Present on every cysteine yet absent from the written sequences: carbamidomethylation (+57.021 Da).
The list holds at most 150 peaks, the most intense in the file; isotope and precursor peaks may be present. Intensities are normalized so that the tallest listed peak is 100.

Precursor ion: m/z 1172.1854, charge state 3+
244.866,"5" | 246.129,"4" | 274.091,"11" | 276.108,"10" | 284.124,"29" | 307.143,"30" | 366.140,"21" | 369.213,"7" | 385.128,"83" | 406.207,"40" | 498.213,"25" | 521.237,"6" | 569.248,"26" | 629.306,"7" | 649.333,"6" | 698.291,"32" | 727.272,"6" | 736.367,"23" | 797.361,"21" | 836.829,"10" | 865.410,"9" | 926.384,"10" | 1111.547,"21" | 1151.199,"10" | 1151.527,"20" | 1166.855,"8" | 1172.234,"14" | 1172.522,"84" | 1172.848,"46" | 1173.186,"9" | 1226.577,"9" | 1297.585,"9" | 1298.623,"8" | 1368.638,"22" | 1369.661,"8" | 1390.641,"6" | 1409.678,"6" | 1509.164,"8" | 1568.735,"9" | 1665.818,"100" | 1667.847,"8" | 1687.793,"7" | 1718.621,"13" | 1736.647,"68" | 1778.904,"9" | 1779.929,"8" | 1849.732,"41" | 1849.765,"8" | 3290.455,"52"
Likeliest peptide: SHCIAEVENDEM(+15.99)PADLPSLAADFVESKDVCK with a sodium ion in place of a proton (+21.982 Da); the site is not settled
Reliability: 0.85
Could also be: n/a
Peak labels: [(284.124, "PAD internal"), (307.143, "y2+"), (369.213, "PSLA internal"), (385.128, "b3+"), (406.207, "y3+"), (498.213, "b4+"), (521.237, "y4+"), (569.248, "b5+"), (649.333, "y5+"), (698.291, "b6+"), (727.272, "b12++"), (736.367, "y6+"), (797.361, "b7+"), (865.410, "y7+"), (1111.547, "y9+"), (1226.577, "y10+"), (1368.638, "y12+"), (1509.164, "y27++"), (1568.735, "y14+"), (1665.818, "y15+"), (1718.621, "b15-H2O+"), (1736.647, "b15+"), (1778.904, "y16+"), (1849.732, "b16+"), (3290.455, "y29+")]

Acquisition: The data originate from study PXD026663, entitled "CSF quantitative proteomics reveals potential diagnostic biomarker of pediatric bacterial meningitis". Sample species: Homo sapiens. The sample: material: cerebrospinal fluid. The enzyme used for digestion was trypsin. Instrument used: Q Exactive. The software merged each recognised isotope cluster into one peak at charge 1.